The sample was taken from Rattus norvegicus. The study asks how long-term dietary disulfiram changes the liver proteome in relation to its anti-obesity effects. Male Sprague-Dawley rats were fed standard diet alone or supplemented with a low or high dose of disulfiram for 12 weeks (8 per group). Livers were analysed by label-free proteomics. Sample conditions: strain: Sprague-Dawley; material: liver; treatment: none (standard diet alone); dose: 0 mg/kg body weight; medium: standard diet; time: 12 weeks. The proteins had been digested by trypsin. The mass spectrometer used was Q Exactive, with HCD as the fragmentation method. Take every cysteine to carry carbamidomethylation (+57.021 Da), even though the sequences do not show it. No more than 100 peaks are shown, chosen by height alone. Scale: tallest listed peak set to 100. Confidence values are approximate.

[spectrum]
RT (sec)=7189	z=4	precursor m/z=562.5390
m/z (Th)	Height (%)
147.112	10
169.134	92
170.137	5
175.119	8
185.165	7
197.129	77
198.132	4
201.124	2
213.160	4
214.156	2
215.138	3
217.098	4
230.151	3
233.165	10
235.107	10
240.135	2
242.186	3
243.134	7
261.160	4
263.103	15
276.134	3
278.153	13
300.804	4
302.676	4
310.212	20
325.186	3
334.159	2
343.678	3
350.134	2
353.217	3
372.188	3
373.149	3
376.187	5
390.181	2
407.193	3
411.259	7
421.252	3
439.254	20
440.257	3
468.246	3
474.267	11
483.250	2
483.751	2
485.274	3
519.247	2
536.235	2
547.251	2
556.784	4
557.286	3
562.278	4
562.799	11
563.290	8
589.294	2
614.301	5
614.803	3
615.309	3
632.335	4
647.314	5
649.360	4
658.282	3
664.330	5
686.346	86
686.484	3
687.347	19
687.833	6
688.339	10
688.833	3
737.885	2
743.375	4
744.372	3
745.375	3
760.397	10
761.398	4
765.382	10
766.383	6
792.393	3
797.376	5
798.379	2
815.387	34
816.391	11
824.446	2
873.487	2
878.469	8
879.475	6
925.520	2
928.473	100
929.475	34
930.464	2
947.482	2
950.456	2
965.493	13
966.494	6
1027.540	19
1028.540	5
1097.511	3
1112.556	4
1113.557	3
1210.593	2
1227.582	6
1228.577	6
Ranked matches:
#1 IKENFQIFDFSLTKEEMK | secure
PTMs: none; Chemical formula: C103H159N23O31S; Calculated mass: 2246.1293 Da; Explained intensity: 21%; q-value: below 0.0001; Protein: Aldo-keto reductase family 1 member D1 (Akr1d1, P31210); Protein's organism: Rattus norvegicus; Observed mass: 2246.127 Da; Order not shown by the fragments: I1-K2, E3-N4
Peak identities: 147.112 is y1; 278.153 is y2; 407.193 is y3; 536.235 is y4; 664.330 is y5; 765.382 is y6; 878.469 is y7; 965.493 is y8; 483.250 is y8^2; 1112.556 is y9; 556.784 is y9^2; 1227.582 is y10; 614.301 is y10^2; 687.833 is y11^2; 242.186 is b2; 485.274 is b4; 243.134 is b4^2; 632.335 is b5; 760.397 is b6; 873.487 is b7; 792.393 is b13^2; 647.314 is y5-NH3; 947.482 is y8-H2O; 930.464 is y15-NH3^2; 353.217 is b3-H2O; 468.246 is b4-NH3; 743.375 is b6-NH3; 372.188 is b6-NH3^2; 483.751 is y8^2 M+1; 557.286 is y9^2 M+1; 614.803 is y10^2 M+1; 615.309 is y10^2 M+2; 744.372 is b6-NH3 M+1; 761.398 is b6 M+1; 766.383 is y6 M+1; 879.475 is y7 M+1; 966.494 is y8 M+1; 1113.557 is y9 M+1; 1228.577 is y10 M+1